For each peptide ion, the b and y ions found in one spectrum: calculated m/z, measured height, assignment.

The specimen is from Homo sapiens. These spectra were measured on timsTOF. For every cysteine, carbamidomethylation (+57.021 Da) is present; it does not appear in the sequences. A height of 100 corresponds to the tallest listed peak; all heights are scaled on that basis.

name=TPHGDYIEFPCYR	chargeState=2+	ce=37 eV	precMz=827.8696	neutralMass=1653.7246
- 336.167 64 "b3"
- 393.188 77 "b4"
- 508.215 57 "b5"
- 595.266 73 "y4"
- 671.278 38 "b6"
- 742.334 35 "y5"
- 784.362 66 "b7"
- 913.405 28 "b8"
- 984.461 44 "y7"
- 1060.473 100 "b9"
- 1147.524 91 "y8"
- 1262.551 30 "y9"
- 1319.573 66 "y10"
$$$$

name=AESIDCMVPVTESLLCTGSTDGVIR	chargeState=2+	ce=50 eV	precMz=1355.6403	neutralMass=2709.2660
- 559.320 100 "y5"
- 804.421 53 "y8"
- 905.469 38 "y9"
- 906.370 94 "b8"
- 1065.499 49 "y10"
- 1102.491 65 "b10"
- 1178.583 83 "y11"
$$$$

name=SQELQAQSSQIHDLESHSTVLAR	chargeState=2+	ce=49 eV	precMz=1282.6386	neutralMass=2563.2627
- 246.156 27 "y2"
- 359.240 79 "y3"
- 458.309 26 "y4"
- 559.356 100 "y5"
- 1087.501 21 "b10"
- 1200.585 17 "b11"
- 1364.692 20 "y12"
$$$$

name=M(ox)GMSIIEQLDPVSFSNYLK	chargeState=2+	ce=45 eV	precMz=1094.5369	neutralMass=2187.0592
- 260.197 68 "y2"
- 336.105 45 "b3"
- 423.137 100 "b4"
- 536.221 90 "b5"
- 537.303 28 "y4"
- 624.335 58 "y5"
- 649.305 55 "b6"
- 771.404 71 "y6"
- 778.347 44 "b7"
- 858.436 32 "y7"
- 906.406 31 "b8"
- 1019.490 38 "b9"
- 1054.557 25 "y9"
- 1134.517 27 "b10"
- 1169.584 28 "y10"
- 1410.726 35 "y12"
- 1539.769 28 "y13"
$$$$

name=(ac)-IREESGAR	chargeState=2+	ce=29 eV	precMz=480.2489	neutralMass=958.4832
- 246.156 98 "y2"
- 390.210 100 "y4"
- 441.246 28 "b3"
- 519.252 70 "y5"
- 570.288 100 "b4"
- 648.295 39 "y6"
- 657.320 70 "b5"
- 714.342 63 "b6"
- 785.379 48 "b7"
- 804.396 58 "y7"
$$$$

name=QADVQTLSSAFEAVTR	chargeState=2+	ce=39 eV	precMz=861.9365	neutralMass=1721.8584
- 276.167 85 "y2"
- 315.130 64 "b3"
- 375.235 30 "y3"
- 414.198 22 "b4"
- 446.272 15 "y4"
- 542.257 50 "b5"
- 575.315 33 "y5"
- 643.305 55 "b6"
- 722.383 100 "y6"
- 756.389 32 "b7"
- 793.420 55 "y7"
- 843.421 26 "b8"
- 880.452 19 "y8"
- 930.453 59 "b9"
- 967.484 61 "y9"
- 1001.490 31 "b10"
- 1080.568 34 "y10"
- 1148.558 37 "b11"
- 1181.616 38 "y11"
- 1277.601 38 "b12"
- 1309.675 27 "y12"
- 1348.638 31 "b13"
- 1447.706 27 "b14"
$$$$

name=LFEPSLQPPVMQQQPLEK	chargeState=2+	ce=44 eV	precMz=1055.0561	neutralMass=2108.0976
- 390.202 38 "b3"
- 574.287 100 "b5"
- 687.371 55 "b6"
- 815.430 64 "b7"
- 1294.682 55 "y11"
- 1367.703 22 "b12"
- 1422.741 27 "y12"
$$$$

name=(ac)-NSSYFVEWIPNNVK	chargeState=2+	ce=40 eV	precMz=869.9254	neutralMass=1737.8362
- 244.093 8 "b2"
- 331.125 9 "b3"
- 360.224 15 "y3"
- 474.267 9 "y4"
- 494.188 26 "b4"
- 571.320 100 "y5"
- 641.257 13 "b5"
- 684.404 15 "y6"
- 740.325 34 "b6"
- 869.368 19 "b7"
- 870.483 6 "y7"
- 999.526 17 "y8"
- 1055.447 15 "b8"
- 1098.594 15 "y9"
- 1168.531 4 "b9"
- 1245.663 8 "y10"
- 1265.584 9 "b10"
- 1408.726 9 "y11"
- 1495.758 7 "y12"
- 1592.738 7 "b13"
$$$$

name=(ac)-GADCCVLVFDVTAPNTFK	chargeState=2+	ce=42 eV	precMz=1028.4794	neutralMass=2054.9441
- 286.103 24 "b3"
- 446.134 35 "b4"
- 606.165 28 "b5"
- 606.325 59 "y5"
- 677.362 30 "y6"
- 705.233 100 "b6"
- 778.409 26 "y7"
- 818.317 24 "b7"
- 877.478 40 "y8"
- 917.386 28 "b8"
- 992.505 21 "y9"
- 1064.454 18 "b9"
- 1139.573 28 "y10"
- 1179.481 28 "b10"
- 1238.642 50 "y11"
- 1278.549 13 "b11"
- 1351.726 10 "y12"
- 1379.597 18 "b12"
$$$$

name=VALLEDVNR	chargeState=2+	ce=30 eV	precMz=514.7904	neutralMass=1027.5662
- 284.197 20 "b3"
- 388.230 29 "y3"
- 503.257 12 "y4"
- 526.324 5 "b5"
- 632.300 88 "y5"
- 641.350 6 "b6"
- 740.419 8 "b7"
- 745.384 100 "y6"
- 858.468 39 "y7"
- 929.505 12 "y8"
$$$$

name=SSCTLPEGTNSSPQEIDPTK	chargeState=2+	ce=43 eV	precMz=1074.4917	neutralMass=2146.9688
- 460.240 100 "y4"
- 549.234 62 "b5"
- 573.324 39 "y5"
- 775.329 49 "b7"
- 1373.654 32 "y13"
- 1599.750 30 "y15"
$$$$